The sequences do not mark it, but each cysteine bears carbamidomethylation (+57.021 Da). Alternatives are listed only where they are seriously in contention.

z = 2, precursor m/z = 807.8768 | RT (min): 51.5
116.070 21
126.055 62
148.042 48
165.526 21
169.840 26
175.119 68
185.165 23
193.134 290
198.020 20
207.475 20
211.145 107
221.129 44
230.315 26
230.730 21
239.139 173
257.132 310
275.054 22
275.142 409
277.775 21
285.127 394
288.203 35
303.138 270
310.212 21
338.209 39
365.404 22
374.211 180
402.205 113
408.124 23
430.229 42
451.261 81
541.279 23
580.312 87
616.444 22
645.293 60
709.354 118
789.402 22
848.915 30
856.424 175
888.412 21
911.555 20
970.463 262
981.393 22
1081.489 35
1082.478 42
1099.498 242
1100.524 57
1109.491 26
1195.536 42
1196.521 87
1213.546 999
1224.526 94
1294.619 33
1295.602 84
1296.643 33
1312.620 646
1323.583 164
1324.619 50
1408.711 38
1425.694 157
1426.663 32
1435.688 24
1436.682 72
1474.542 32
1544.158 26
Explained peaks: y1+ 175.119; b2-CH4SO+ 239.139; a2+ 275.142; b2-H2O+ 285.127; y2+ 288.203; b2+ 303.138; b3-CH4SO+ 338.209; a3+ 374.211; b3+ 402.205; y3+ 451.261; y4+ 580.312; b5+ 645.293; y5+ 709.354; y6+ 856.424; y7+ 970.463; y8-H2O+ 1081.489; y8-NH3+ 1082.478; y8+ 1099.498; y9-H2O+ 1195.536; y9-NH3+ 1196.521; y9+ 1213.546; y10-H2O+ 1294.619; y10-NH3+ 1295.602; y10+ 1312.620; y11+ 1425.694
Sequence: [+42.0106]-M[+15.9949]LVNENFEEYLR - high, 99%
Mods: acetylation on the N-terminus and oxidation on M1
Monoisotopic mass: 1613.7396 Da
Intensity explained: 71%
Backbone bonds with an ion: 11 of 11
Species: Homo sapiens
Residues whose order the peaks leave open: none

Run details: Derived from Homo sapiens. Enzyme: trypsin. Fragmentation was carried out by HCD.